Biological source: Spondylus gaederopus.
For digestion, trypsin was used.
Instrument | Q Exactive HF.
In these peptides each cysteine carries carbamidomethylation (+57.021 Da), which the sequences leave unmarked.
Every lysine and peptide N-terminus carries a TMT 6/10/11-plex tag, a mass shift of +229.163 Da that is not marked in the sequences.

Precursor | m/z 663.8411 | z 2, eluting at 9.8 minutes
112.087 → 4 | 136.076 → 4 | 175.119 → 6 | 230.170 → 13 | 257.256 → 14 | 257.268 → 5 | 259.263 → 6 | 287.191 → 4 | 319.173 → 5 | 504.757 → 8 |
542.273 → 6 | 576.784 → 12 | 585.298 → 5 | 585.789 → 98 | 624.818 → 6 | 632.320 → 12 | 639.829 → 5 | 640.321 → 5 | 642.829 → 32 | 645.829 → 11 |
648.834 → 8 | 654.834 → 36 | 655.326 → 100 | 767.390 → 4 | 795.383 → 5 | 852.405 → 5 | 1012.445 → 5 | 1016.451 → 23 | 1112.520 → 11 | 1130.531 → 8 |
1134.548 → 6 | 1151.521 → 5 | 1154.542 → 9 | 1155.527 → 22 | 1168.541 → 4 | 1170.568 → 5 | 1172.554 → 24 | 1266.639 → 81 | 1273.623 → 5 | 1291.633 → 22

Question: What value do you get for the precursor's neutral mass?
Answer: Taking the proton mass 1.00728 off the m/z and then multiplying by 2 gives 1325.668 Da.

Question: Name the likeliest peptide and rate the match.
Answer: GGSGGSYGRGSR
Est. probability: 0.99

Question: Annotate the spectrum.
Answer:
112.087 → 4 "Imm-R-NH3" | 136.076 → 4 "Imm-Y" | 175.119 → 6 "y1" | 230.170 → 13 "cleaved tag" | 257.256 → 14 "?" | 257.268 → 5 "?" | 259.263 → 6 "?" | 287.191 → 4 "b1" | 319.173 → 5 "y3" | 504.757 → 8 "b9^2+" |
542.273 → 6 "?" | 576.784 → 12 "b11^2+" | 585.298 → 5 "?" | 585.789 → 98 "?" | 624.818 → 6 "?" | 632.320 → 12 "b6" | 639.829 → 5 "?" | 640.321 → 5 "?" | 642.829 → 32 "?" | 645.829 → 11 "?" |
648.834 → 8 "?" | 654.834 → 36 "parent-H2O^2+" | 655.326 → 100 "parent-NH3^2+" | 767.390 → 4 "a7" | 795.383 → 5 "b7" | 852.405 → 5 "b8" | 1012.445 → 5 "?" | 1016.451 → 23 "?" | 1112.520 → 11 "?" | 1130.531 → 8 "?" |
1134.548 → 6 "b11-H2O" | 1151.521 → 5 "?" | 1154.542 → 9 "?" | 1155.527 → 22 "?" | 1168.541 → 4 "?" | 1170.568 → 5 "?" | 1172.554 → 24 "?" | 1266.639 → 81 "?" | 1273.623 → 5 "?" | 1291.633 → 22 "?"

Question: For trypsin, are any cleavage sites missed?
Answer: It contains 1, located after R9.

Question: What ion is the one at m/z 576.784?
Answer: At m/z 576.784 the ion is b11^2+, which denotes the first 11 residues (GGSGGSYGRGS), charge 2+.

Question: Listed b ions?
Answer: b1, b6, b7, b8, b9 and b11.

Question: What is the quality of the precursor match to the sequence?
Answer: Calculated m/z 663.8392 implies an error of +2.8 ppm.